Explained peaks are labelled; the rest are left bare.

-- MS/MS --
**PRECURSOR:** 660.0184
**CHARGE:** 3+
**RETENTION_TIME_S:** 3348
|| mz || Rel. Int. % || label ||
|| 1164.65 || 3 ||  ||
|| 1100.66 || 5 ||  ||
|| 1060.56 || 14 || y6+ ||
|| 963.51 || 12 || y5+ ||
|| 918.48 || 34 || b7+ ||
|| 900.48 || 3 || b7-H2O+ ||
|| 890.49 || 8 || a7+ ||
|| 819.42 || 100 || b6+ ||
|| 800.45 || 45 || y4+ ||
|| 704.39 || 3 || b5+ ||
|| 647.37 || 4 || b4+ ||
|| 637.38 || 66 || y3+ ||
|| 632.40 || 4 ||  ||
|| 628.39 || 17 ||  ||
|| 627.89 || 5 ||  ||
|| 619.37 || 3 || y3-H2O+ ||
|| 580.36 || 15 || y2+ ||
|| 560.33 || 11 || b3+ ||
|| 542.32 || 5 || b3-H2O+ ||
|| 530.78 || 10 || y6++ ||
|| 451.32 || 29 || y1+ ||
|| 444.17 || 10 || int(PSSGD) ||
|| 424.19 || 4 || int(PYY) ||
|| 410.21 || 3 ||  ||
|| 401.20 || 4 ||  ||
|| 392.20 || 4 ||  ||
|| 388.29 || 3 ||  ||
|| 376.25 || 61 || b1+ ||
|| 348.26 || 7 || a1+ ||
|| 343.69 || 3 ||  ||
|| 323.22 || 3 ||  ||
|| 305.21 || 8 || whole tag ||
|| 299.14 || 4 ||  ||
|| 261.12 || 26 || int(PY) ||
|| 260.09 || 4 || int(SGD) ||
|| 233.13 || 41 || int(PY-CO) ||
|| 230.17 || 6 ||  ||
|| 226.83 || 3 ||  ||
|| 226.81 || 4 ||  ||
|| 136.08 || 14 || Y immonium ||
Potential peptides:
1) (tmtpro)-APSSGDVPYYGEK(tmtpro) (confident)
Modified residues: a TMTpro tag on the N-terminus and a TMTpro tag on K13
Precursor mass error: -0.3 ppm
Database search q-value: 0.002
Protein match: Putative secreted nuclease (Bd3507, Q6MHN3)
Taxon: Bdellovibrio bacteriovorus
Residues the ladder does not order: P2-S3

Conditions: Protein digestion was performed with trypsin. Recorded on Orbitrap Fusion Lumos.